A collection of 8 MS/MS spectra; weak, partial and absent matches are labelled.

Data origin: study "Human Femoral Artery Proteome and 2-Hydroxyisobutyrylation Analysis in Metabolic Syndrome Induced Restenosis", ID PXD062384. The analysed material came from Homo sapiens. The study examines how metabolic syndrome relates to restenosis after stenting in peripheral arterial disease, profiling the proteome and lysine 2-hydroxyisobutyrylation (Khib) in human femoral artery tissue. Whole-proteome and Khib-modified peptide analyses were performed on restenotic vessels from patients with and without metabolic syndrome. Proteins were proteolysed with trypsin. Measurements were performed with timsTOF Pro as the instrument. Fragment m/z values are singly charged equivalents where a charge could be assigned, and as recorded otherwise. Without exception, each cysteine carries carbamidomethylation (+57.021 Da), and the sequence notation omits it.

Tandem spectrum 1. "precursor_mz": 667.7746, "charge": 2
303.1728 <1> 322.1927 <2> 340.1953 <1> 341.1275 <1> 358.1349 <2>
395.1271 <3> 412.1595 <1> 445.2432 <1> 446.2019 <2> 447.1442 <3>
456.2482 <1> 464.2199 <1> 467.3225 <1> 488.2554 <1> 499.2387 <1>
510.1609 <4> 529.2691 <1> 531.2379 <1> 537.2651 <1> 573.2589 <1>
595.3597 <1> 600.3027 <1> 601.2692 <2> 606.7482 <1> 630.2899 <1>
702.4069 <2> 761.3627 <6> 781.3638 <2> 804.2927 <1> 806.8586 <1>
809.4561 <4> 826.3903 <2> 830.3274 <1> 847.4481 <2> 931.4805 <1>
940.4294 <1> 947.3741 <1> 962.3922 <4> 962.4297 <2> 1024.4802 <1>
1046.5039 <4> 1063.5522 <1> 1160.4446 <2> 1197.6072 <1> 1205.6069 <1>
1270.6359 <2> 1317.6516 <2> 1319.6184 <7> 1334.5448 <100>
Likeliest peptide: no peptide assigned

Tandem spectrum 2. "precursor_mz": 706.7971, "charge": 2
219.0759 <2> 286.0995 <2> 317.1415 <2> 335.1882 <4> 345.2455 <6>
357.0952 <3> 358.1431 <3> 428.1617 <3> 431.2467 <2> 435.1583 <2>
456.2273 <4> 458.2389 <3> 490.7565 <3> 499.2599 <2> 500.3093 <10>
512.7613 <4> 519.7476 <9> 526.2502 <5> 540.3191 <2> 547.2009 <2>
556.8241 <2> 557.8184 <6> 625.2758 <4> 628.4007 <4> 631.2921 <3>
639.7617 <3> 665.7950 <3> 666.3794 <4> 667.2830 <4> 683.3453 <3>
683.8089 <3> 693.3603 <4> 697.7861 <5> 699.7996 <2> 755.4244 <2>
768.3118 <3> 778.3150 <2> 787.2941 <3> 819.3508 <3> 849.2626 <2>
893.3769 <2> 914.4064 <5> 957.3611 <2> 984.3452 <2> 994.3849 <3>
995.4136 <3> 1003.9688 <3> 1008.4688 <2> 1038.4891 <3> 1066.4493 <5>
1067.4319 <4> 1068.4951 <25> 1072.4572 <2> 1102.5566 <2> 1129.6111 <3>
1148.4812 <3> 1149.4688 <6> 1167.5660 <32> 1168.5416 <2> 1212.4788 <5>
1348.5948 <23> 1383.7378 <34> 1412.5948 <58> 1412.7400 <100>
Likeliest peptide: no confident match

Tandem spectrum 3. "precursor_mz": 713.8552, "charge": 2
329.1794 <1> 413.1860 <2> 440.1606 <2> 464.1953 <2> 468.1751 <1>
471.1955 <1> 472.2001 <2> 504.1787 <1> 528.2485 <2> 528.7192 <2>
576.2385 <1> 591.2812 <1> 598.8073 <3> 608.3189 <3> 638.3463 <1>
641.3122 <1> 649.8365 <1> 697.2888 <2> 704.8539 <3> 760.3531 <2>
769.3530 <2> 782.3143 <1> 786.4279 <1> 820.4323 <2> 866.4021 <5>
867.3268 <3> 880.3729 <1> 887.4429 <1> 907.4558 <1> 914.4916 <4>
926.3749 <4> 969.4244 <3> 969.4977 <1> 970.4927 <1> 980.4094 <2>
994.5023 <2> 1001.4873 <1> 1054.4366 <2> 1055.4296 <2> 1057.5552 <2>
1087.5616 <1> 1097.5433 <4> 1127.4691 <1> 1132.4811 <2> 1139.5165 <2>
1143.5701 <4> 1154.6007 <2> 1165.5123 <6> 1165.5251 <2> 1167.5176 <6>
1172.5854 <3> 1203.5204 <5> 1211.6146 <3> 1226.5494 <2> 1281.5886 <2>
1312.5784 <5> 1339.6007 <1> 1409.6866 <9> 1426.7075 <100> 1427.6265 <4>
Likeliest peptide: ETVQTTEDQILK + a sodium ion in place of a proton (+21.982 Da) (site open) (0.40)
Assigned peaks: 1426.7075 [p], 1167.5176 [b10], 1097.5433 [y9], 926.3749 [b8], 598.8073 [y10++], 704.8539 [p-H2O++], 1139.5165 [a10], 1054.4366 [b9], 970.4927 [y8 13C], 969.4977 [y8]

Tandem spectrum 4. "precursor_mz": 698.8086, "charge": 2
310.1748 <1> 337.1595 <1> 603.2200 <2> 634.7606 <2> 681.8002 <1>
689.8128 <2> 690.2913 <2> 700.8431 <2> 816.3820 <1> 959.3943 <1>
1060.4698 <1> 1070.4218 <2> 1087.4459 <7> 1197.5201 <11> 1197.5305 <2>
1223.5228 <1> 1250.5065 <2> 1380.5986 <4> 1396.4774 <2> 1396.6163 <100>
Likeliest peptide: AQHEDQVEQYK with a sodium ion in place of a proton (+21.982 Da); the site is not settled (0.90)
Source protein: Prelamin-A/C (LMNA, P02545) | Protein positions: 250-260
Assigned peaks: 1396.6163 [p], 1197.5201 [y9], 1087.4459 [b9], 1250.5065 [b10], 690.2913 [p-NH3++], 689.8128 [p-H2O++], 1070.4218 [b9-NH3], 603.2200 [b5], 310.1748 [y2], 1060.4698 [y8], 959.3943 [b8], 337.1595 [b3]

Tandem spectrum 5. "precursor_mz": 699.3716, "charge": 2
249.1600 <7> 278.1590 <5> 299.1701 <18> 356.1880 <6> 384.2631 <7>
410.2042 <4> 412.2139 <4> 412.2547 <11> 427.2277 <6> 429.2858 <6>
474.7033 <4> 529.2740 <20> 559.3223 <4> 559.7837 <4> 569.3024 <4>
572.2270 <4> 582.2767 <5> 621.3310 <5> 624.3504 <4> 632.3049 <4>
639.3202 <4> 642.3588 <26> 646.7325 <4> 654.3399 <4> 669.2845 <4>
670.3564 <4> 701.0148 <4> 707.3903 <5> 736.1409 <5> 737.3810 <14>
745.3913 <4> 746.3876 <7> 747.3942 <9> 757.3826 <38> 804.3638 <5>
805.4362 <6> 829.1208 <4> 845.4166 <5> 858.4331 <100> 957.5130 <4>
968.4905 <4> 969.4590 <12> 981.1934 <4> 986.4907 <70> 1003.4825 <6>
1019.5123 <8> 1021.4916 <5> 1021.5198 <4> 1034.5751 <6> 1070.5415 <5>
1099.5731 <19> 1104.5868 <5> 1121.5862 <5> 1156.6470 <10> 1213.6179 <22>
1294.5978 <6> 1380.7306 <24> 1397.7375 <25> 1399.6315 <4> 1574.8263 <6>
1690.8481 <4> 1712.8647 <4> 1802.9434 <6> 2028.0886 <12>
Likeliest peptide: IANLQTDLS(-h2o)DGLR (0.45); or IANLQTDLSD(-h2o)GLR (0.40)
Same sequence; the site is what is uncertain.
Source protein: Filamin-A (FLNA, P21333) | Protein positions: 64-76
Assigned peaks, taking the likeliest candidate: 858.4331 [y8], 986.4907 [y9], 757.3826 [y7], 642.3588 [y6], 1397.7375 [p], 1213.6179 [y11], 529.2740 [y5], 1099.5731 [y10], 299.1701 [b3], 969.4590 [y9-NH3], 412.2547 [b4], 384.2631 [a4], 427.2277 [internal-ANLQ], 624.3504 [y6-H2O], 968.4905 [y9-H2O]

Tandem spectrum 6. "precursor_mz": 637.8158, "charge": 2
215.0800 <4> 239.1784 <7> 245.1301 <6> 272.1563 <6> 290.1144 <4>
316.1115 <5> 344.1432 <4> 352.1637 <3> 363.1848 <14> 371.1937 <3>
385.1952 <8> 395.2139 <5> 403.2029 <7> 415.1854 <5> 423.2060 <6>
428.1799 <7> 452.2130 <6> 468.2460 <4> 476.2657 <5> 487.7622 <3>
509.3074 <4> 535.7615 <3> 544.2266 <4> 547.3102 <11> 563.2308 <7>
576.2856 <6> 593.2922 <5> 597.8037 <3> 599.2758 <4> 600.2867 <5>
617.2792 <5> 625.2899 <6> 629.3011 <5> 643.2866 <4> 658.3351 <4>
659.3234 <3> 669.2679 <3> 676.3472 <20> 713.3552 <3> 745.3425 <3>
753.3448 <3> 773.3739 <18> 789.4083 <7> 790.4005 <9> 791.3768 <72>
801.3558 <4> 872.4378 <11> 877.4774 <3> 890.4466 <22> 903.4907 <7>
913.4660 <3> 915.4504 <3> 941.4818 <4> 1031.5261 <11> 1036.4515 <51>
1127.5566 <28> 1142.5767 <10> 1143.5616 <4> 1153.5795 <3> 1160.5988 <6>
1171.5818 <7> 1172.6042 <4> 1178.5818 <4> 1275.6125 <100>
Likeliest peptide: MT(-h2o)GLVDEAIDTK (0.75)
Assigned peaks: 791.3768 [y7], 890.4466 [y8], 676.3472 [y6], 773.3739 [y7-H2O], 363.1848 [y3], 872.4378 [y8-H2O], 547.3102 [y5], 385.1952 [b4], 629.3011 [p-NH3++], 316.1115 [internal-DEA], 476.2657 [y4], 599.2758 [b6], 658.3351 [y6-H2O], 344.1432 [internal-VDE], 659.3234 [y6-NH3]

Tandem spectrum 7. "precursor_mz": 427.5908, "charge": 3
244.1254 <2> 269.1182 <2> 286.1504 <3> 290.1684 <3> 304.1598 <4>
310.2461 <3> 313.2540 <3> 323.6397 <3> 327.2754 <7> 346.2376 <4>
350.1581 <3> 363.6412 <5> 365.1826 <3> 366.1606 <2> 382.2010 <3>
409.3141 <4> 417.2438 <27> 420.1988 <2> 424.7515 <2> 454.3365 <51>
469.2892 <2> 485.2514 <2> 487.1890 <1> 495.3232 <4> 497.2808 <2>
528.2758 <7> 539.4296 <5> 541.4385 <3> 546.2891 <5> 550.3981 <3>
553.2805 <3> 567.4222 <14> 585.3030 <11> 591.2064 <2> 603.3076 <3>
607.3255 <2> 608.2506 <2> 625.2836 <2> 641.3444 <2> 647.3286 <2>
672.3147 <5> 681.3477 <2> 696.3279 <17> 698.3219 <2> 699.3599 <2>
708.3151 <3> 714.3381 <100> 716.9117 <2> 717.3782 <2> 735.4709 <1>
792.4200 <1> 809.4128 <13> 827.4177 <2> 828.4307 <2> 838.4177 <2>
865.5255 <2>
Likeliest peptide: none found

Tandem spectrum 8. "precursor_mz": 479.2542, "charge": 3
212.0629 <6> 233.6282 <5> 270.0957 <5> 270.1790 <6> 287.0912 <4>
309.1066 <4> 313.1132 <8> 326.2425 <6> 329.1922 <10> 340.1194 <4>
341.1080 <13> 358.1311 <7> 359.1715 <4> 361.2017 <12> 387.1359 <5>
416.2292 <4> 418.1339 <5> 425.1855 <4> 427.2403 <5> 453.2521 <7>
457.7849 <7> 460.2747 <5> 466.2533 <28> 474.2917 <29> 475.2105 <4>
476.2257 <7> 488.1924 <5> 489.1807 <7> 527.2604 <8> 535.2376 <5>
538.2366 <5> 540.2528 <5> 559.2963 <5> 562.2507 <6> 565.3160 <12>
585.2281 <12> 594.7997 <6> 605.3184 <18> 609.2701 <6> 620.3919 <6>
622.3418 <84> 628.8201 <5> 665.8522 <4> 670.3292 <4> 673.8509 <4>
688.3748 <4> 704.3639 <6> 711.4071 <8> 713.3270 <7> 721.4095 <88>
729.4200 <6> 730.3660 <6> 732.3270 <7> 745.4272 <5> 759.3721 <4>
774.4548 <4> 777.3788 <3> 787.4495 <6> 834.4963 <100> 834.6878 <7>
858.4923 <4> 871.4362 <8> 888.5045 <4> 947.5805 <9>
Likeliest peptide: AGNN(deam)MLLVGVHGPR (0.45); or AGN(deam)NMLLVGVHGPR (0.45)
Same sequence; the site is what is uncertain.
Source protein: Filamin-A (FLNA, P21333) | Protein positions: 2585-2598
Assigned peaks, taking the likeliest candidate: 834.4963 [y8], 721.4095 [y7], 622.3418 [y6], 474.2917 [y9++], 466.2533 [y4], 605.3184 [y6-NH3], 341.1080 [b4-NH3], 585.2281 [b6-NH3], 565.3160 [y5], 361.2017 [y7++], 329.1922 [y3], 947.5805 [y9], 871.4362 [b9], 489.1807 [b5], 358.1311 [b4], 326.2425 [internal-LLV], 270.1790 [internal-LVG], 233.6282 [y4++], 340.1194 [b4-H2O]